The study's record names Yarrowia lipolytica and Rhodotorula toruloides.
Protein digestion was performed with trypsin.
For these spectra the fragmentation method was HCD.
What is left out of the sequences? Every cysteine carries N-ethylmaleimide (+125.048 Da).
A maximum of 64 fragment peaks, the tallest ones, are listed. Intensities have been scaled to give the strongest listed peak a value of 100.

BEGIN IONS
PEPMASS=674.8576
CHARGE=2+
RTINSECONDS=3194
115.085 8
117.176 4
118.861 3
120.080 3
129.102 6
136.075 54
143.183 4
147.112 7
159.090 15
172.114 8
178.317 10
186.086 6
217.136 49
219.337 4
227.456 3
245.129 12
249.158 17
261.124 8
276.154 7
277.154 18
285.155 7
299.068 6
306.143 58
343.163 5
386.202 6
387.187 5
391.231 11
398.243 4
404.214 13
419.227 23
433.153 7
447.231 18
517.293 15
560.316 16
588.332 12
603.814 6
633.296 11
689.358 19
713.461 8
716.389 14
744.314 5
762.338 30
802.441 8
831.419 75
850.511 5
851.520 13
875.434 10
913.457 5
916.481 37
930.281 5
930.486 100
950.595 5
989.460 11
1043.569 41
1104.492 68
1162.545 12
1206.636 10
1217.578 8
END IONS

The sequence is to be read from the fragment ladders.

The precursor, m/z 674.8576 with charge state 2+, has neutral mass 1347.701 Da.

y ladder from the C-terminus, baseline water + proton = 19.018:
y1 147.112: +128.094 = K
y2 276.154: +129.042 = E
y3 404.214: +128.060 = Q
y4 517.293: +113.079 = L/I
y5 588.332: +71.039 = A
y6 716.389: +128.057 = Q
y7 831.419: +115.030 = D
y8 930.486: +99.067 = V
y9 1043.569: +113.083 = L/I
y10 1206.636: +163.067 = Y
The whole peptide (MH+) lies 142.07 above the last y ion, matching a mass that would fit A + A

b ladder, starting at 1.007 for a proton, read from the N-terminus:
b? 306.143: +305.136 = a gap, not read here
b? 419.227: +113.084 = L/I

Reading, N- to C-terminus: [gap 142.07]YLVDQALQEK (unresolved stretches are given as masses). Each L may be isoleucine.

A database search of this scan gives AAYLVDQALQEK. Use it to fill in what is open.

- AA: calculated 142.074, observed 142.07
The whole peptide comes to 1347.703 Da, against 1347.701 measured.

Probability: 99%
Fragment assignments:
115.085	a2
129.102	y1-H2O
136.075	Y immonium
147.112	y1
249.158	YL-CO internal
276.154	y2
277.154	YL internal
306.143	b3
386.202	y3-H2O
387.187	y3-NH3
391.231	a4
404.214	y3
419.227	b4
517.293	y4
588.332	y5
603.814	y10++
716.389	y6
831.419	y7
913.457	y8-NH3
930.486	y8
1043.569	y9
1206.636	y10
Likely also present: MIDNLEWNGEK (2+), giving b2 245.129, y5 633.296, y6 762.338, y8 989.460, y9 1104.492, y10 1217.578